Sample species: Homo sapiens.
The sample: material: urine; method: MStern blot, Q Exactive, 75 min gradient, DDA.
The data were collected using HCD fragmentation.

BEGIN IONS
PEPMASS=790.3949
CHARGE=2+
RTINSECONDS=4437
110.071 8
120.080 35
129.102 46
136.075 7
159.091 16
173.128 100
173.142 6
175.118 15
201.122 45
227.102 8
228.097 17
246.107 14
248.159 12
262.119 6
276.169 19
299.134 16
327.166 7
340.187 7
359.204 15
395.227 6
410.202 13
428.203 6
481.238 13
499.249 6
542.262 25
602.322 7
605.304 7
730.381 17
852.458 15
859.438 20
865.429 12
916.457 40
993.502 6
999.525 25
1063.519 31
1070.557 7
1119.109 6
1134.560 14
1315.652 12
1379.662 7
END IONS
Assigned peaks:
y2 +KT: 248.159
y3 +F: 395.227
y4 +M[+15.9949]: 542.262
y7 +GFL: 859.438
y8 +G: 916.457
y9 +F: 1063.519
y10 +A: 1134.560
y13 +SGT: 1379.662
b2 +SL: 201.122
y8-CH4SO: 852.458
y9-CH4SO: 999.525
y10-CH4SO: 1070.557
b4-H2O: 327.166
b6-H2O: 499.249
a2: 173.128
int(SGT-H2O): 228.097
int(SGT): 246.107
int(FGG): 262.119
int(FK): 276.169
imm F: 120.080
Proposed sequence: SLSGTAFGGFLM[+15.9949]FKT
Conf.: 99%
Mods: oxidation on M12; Calculated monoisotopic mass: 1578.7752 Da; Mass error: +0.0 ppm; Backbone bonds with an ion: 8 of 14; Protein's organism: Homo sapiens